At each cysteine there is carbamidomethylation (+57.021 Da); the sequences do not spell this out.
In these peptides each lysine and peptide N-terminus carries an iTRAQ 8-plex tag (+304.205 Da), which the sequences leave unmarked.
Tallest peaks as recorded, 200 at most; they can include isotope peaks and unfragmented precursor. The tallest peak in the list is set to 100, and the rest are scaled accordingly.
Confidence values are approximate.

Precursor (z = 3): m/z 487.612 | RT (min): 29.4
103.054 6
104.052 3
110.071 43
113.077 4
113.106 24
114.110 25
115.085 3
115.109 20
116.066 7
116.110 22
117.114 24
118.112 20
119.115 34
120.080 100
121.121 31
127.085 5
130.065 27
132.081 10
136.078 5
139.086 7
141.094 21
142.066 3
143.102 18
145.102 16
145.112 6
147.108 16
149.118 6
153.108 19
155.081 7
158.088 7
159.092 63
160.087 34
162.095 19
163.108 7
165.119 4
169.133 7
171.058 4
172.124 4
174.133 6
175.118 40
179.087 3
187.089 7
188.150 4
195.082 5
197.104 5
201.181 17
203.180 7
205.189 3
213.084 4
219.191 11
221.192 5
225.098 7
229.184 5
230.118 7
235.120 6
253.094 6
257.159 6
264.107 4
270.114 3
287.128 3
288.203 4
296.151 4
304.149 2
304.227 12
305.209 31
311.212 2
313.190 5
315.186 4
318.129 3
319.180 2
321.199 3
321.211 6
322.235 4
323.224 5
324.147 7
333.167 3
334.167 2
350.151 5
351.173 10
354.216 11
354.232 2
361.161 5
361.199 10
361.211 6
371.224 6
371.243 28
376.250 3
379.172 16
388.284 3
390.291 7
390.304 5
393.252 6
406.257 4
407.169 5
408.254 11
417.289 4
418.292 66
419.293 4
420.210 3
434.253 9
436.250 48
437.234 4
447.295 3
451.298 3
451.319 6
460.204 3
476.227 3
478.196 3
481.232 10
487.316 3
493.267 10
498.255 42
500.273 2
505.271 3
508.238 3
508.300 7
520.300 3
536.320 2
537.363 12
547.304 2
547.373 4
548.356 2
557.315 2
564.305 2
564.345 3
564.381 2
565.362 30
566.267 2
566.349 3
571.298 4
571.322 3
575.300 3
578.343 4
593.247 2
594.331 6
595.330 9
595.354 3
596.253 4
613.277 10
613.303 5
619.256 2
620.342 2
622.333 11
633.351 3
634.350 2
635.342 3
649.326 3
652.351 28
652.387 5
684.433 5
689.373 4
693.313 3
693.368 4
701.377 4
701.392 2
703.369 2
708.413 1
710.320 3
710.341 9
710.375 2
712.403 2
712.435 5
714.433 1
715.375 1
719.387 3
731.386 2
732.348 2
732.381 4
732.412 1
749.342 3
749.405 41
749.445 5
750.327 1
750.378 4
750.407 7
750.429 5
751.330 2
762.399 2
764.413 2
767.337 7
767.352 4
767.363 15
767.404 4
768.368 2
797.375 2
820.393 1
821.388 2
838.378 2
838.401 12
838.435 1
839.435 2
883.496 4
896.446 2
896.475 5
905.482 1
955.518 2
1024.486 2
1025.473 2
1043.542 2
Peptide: IFFPGSHPVR - confident
Molecular formula: C63[13C]7H105N18[15N]O15
Theoretical neutral mass: 1459.8243 Da
Bonds covered: 9 of 9
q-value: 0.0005
Observed mass: 1459.814 Da
Peak identities:
418.292  b1
110.071  H immonium
749.405  y7
175.118  y1
119.115  tag reporter
121.121  tag reporter
565.362  b2
652.351  y6
371.243  y3
114.110  tag reporter
113.106  tag reporter
117.114  tag reporter
116.110  tag reporter
115.109  tag reporter
118.112  tag reporter
379.172  int(PGSH)
537.363  a2
354.216  y3-NH3
595.330  y5
508.300  y4
257.159  y2-NH3
594.331  b8++
390.304  a1
684.433  a3
896.475  y8
712.435  b3
419.293  b1 isotope
732.381  y7-NH3
476.227  int(PGSHP)
1043.542  y9
731.386  y7-H2O

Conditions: Sample from Mus musculus. Conditions of this sample: material: cultured fibroblast cells; time: 24 h treatment; medium: DMEM with 10% fetal bovine serum; mixed in run: normal NIH-3T3 and Ras-transformed NIH-3T3 cells treated with vehicle (DMSO), geldanamycin, PU-H71 or pochoxime A. The digesting enzyme was trypsin. The instrument used was TripleTOF 5600.